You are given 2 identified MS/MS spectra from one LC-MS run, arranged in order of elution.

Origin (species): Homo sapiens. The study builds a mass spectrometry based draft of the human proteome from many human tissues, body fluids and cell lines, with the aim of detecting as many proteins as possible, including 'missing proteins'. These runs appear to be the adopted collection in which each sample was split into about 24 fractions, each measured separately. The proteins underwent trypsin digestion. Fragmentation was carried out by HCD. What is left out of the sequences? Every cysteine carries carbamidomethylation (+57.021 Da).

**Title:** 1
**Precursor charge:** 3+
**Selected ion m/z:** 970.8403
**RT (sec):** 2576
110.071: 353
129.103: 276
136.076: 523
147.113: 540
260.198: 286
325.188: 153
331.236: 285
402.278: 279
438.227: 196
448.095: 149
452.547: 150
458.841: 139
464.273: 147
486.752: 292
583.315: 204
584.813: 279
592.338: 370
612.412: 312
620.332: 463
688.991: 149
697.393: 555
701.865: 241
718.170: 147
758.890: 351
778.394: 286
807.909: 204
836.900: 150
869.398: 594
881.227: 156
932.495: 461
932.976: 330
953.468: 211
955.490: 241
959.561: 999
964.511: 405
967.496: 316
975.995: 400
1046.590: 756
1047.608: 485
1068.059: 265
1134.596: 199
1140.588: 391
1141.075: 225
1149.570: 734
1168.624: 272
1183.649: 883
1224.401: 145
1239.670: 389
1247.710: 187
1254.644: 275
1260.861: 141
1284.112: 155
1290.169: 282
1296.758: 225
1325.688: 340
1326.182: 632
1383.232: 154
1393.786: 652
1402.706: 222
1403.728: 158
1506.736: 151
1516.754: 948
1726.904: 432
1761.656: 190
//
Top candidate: YSSNVRAPPPVAYNPIHSPSYPLAALK via the M+1 peak
Match confidence: fairly high, 90%
Calculated monoisotopic mass: 2908.5236 Da
Explained intensity: 78%
Species: Homo sapiens
Peak labels: {"y9": 959.561, "b14": 1516.754, "y11": 1183.649, "y10": 1046.590, "b21^2": 1149.570, "y13": 1393.786, "b25^2 M+1": 1326.182, "y13^2": 697.393, "y1": 147.113, "Y immonium": 136.076, "b12^2": 620.332, "b17^2": 932.495, "b16": 1726.904, "prec-H2O^3": 964.511, "b18^2": 975.995, "b21-H2O^2": 1140.588, "b12": 1239.670, "y11^2": 592.338, "H immonium": 110.071, "b14^2": 758.890, "b25^2": 1325.688, "b18-NH3^2": 967.496, "y6": 612.412, "b9^2": 486.752, "b7": 778.394, "y2": 260.198, "y3": 331.236, "b24^2": 1290.169, "b11^2": 584.813, "y4": 402.278, "y1-H2O": 129.103, "b23^2": 1254.644, "b11": 1168.624, "b20^2": 1068.059, "b13^2": 701.865, "b21-NH3^2": 1141.075, "y12": 1296.758, "b13": 1402.706, "y11-H2O^2": 583.315, "b8^2": 438.227, "internal NPI": 325.188}

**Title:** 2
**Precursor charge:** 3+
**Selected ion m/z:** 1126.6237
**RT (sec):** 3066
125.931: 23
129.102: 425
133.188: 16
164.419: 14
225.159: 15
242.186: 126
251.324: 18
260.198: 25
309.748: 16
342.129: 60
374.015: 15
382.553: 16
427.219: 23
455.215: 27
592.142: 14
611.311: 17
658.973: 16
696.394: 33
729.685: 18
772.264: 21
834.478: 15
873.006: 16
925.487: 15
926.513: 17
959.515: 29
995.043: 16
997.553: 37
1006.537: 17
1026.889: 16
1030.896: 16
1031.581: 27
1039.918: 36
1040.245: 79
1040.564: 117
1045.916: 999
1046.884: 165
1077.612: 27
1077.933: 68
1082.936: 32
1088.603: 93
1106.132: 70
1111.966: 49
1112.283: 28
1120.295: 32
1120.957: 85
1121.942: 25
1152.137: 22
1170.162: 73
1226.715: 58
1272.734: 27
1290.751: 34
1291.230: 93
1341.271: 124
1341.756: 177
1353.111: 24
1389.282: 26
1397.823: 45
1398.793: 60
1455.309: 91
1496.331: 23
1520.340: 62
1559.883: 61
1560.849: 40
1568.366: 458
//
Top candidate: LKPEDITQIQPQQLVLRLRSGEPQTFTLK via the M+1 peak
Match confidence: fairly high, 90%
Calculated monoisotopic mass: 3375.8878 Da
Explained intensity: 61%
Species: Homo sapiens
Peak labels: {"y27^3": 1045.916, "y27^2": 1568.366, "y1-H2O": 129.102, "b2": 242.186, "y23^2": 1341.271, "y25^2": 1455.309, "y20^2": 1170.162, "y19^2": 1106.132, "internal PED": 342.129, "y21^2": 1226.715, "y24^2": 1397.823, "y22^2": 1290.751, "b6": 696.394, "prec-H2O^3": 1120.295, "internal PEDI": 455.215, "y24-NH3^2": 1389.282, "y2": 260.198, "y15^2": 873.006, "y7": 834.478, "b2-NH3": 225.159, "b8": 925.487}